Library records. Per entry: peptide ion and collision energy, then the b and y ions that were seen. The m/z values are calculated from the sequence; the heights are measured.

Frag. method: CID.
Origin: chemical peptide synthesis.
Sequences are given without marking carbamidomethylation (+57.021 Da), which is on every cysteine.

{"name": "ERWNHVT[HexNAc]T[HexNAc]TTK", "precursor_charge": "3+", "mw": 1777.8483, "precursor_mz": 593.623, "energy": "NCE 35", "MZ": [248.1605, 286.1510, 349.2082, 362.1697, 411.7039, 472.2303, 528.7690, 563.7675, 586.2732, 597.2985, 653.3352, 654.3199, 715.8309, 723.3322, 747.3596, 766.3548, 822.4006, 957.4623, 1056.5306], "height": [2, 2, 2, 57, 100, 1, 4, 24, 3, 1, 6, 7, 6, 90, 3, 3, 8, 42, 7], "label": ["y2", "b2", "y3", "b5^2+", "b6^2+", "b3", "y6^2+", "b7^2+", "b4", "y7^2+", "y4", "y8^2+", "b8^2+", "b5", "y9^2+", "b9^2+", "b6", "y5", "y6"]}

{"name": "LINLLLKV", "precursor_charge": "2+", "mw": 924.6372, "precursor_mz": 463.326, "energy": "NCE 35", "MZ": [227.1754, 246.1812, 341.2183, 350.2418, 359.2653, 404.7864, 406.7838, 454.3024, 472.3493, 567.3865, 585.4334, 680.4705, 699.4763, 808.5655, 812.5604], "height": [23, 12, 11, 3, 10, 100, 1, 65, 8, 18, 7, 36, 83, 31, 3], "label": ["b2", "y2", "b3", "y6^2+", "y3", "b7^2+", "y7^2+", "b4", "y4", "b5", "y5", "b6", "y6", "b7", "y7"]}

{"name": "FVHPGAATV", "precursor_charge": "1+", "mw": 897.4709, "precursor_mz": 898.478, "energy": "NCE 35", "MZ": [384.2030, 515.2824, 538.2772, 609.3143, 652.3413, 680.3515, 781.3992], "height": [17, 100, 3, 16, 32, 32, 20], "label": ["b3", "y6", "b5", "b6", "y7", "b7", "b8"]}